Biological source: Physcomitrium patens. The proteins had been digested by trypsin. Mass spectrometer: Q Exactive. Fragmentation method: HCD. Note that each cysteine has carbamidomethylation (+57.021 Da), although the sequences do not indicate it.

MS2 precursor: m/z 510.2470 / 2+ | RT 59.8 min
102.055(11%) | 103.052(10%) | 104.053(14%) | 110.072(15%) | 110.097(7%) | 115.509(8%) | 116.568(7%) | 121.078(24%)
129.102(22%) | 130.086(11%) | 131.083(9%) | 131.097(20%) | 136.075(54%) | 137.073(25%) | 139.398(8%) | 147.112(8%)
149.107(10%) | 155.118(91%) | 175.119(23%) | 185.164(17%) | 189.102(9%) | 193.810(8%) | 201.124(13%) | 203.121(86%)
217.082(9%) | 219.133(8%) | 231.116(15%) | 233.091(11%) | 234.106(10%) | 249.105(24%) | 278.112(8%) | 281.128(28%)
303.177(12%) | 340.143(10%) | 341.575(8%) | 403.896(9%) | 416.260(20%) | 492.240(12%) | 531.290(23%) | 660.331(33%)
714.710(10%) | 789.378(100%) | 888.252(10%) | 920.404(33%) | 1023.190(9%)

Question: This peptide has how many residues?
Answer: It has 8 residues.

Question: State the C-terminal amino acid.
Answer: R, arginine.

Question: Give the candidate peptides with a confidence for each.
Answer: VMEEDLQR [almost certain, 99%]

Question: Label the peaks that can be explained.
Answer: imm. E (102.055) | imm. M (104.053) | y1 (175.119) | a2 (203.121) | b2 (231.116) | y2 (303.177) | y3 (416.260) | y4 (531.290) | y5 (660.331) | y6 (789.378) | y7 (920.404)